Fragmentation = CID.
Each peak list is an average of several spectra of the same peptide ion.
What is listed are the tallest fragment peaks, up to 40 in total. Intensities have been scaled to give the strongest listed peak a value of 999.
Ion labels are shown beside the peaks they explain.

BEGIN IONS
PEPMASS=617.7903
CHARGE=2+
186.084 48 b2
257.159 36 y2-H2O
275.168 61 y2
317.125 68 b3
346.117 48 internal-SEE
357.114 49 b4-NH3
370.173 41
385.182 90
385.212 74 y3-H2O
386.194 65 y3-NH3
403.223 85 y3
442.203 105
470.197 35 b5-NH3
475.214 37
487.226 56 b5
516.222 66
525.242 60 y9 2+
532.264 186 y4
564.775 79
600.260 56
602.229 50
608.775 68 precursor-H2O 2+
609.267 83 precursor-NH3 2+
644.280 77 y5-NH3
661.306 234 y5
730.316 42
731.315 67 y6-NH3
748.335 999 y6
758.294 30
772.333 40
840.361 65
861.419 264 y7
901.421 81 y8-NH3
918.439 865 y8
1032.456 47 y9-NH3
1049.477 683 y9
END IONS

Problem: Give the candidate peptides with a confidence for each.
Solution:
- GQMGLSEEQQK	99%

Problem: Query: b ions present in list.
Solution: b2, b3 and b5.